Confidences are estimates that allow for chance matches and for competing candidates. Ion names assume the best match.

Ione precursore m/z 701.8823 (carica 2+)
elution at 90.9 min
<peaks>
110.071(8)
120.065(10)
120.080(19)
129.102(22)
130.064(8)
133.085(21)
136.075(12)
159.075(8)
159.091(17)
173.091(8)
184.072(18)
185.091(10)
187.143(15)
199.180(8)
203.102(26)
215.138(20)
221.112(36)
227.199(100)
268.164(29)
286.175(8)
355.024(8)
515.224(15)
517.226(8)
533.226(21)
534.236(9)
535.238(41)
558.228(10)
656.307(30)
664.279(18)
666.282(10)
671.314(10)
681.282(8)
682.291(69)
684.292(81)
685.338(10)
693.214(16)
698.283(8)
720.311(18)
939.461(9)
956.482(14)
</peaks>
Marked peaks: 120.065 y1, 159.091 imm W, 173.091 b2, 203.102 y2-18, 221.112 y2, 268.164 b3-18, 286.175 b3, 956.482 b8
Assignment: ATLINEQWLLTT (prob. 0.90)
PTMs: none; Molecular formula: C64H103N15O20; Monoisotopic mass: 1401.7504 Da; Mass error: -0.2 ppm; Backbone bonds with an ion: 5 of 11; Observed mass: 1401.750 Da

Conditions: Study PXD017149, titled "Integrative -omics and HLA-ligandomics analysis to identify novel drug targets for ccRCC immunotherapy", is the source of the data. The biological material was derived from Homo sapiens. Sample conditions: material: tumor tissue; clinical group: clear cell renal cell carcinoma; extract: HLA class II peptides (Tü39 and L243 immunoprecipitation). Enzyme field: none; sample not digested. These are HCD spectra acquired on LTQ Orbitrap.